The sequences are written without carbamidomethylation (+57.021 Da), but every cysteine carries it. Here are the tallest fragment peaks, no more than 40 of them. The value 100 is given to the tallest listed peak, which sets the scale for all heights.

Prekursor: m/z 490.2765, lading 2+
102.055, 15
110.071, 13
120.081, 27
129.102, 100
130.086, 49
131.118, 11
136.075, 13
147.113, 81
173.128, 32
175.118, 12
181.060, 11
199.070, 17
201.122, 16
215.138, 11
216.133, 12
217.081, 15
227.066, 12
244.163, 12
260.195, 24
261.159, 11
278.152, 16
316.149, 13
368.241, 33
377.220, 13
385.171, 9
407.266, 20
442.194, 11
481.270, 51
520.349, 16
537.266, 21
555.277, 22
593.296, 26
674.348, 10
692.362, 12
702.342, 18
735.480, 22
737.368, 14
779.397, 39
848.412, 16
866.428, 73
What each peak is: 102.055 (a1), 120.081 (immonium F), 129.102 (y1-H2O), 130.086 (y1-NH3), 147.113 (y1), 216.133 (internal SK), 217.081 (a2), 227.066 (b2-H2O), 260.195 (y2), 261.159 (internal LF), 368.241 (y6^2+), 407.266 (y3), 442.194 (b4-H2O), 481.270 (precursor-H2O^2+), 520.349 (y4), 555.277 (b5-H2O), 702.342 (b6-H2O), 735.480 (y6)
Leading candidate: EDSKLFLK - confident
Monoisotopic mass: 978.5386 Da
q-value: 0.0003
Protein: Large neutral amino acids transporter small subunit 4 (Slc43a2, Q8CGA3)
Location: 550-557
Taxon: Mus musculus
Precursor neutral mass: 978.538 Da
Residues whose order the peaks leave open: E1-D2, S3-K4
Likely also present: ISSVSEVMK, charge 2, m/z 490.26; its peaks: 201.122 (b2), 278.152 (y2), 377.220 (y3), 593.296 (y5), 692.362 (y6), 779.397 (y7), 866.428 (y8)

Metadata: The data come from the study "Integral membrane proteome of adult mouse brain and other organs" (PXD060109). Source species: Mus musculus. Recorded for this sample: genotype: wild type; material: kidney; extract: integral membrane fraction (carbonate-extracted); time: adult. The protein sample was treated with trypsin for digestion.